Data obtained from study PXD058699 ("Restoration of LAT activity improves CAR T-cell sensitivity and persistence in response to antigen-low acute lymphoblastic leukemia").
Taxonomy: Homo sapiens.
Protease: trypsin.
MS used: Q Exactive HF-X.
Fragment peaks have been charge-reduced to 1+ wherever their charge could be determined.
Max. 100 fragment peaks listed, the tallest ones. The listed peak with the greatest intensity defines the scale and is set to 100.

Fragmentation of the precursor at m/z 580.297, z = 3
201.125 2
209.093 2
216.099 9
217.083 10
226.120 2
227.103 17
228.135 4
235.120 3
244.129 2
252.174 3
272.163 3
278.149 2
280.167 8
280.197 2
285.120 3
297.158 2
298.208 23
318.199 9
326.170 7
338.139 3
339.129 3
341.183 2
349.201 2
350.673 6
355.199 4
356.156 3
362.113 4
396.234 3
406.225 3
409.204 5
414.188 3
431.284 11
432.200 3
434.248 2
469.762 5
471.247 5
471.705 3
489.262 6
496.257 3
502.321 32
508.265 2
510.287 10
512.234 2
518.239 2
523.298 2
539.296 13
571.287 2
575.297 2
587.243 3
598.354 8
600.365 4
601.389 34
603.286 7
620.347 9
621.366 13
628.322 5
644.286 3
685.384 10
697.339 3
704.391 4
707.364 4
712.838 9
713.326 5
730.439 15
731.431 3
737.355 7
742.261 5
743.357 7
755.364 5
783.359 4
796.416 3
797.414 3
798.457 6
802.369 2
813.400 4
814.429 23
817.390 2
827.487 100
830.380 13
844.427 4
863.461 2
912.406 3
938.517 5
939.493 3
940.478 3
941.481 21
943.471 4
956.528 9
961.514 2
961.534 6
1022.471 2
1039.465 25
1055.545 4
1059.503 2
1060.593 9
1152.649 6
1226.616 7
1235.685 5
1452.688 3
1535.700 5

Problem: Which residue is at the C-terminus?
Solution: Arginine (R)

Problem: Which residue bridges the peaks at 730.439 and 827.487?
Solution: Peak-to-peak difference 97.048; matches proline (P), residue mass 97.053.

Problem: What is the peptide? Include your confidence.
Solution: DTGK[+4.0251]T[+79.9663]PVEPEVAIHR[+6.0201]
How sure: 0.99

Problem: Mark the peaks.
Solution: 827.487 is y7, 601.389 is y5, 502.321 is y4, 814.429 is b8-H3PO4, 227.103 is EP internal, 730.439 is y6, 431.284 is y3, 685.384 is b7-H3PO4, 217.083 is b2, 956.528 is y8, 318.199 is y2, 326.170 is PVE internal, 489.262 is b5-H3PO4, 1152.649 is y10, 469.762 is y8-H2O 2+, 1235.685 is y11-H3PO4, 755.364 is a7, 938.517 is y8-H2O, 783.359 is b7, 912.406 is b8, 587.243 is b5, 285.120 is b5-H2O 2+, 406.225 is b4, 209.093 is EP-H2O internal

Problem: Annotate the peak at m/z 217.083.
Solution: m/z 217.083 corresponds to b2, i.e. the first 2 residues (DT), charge 1+.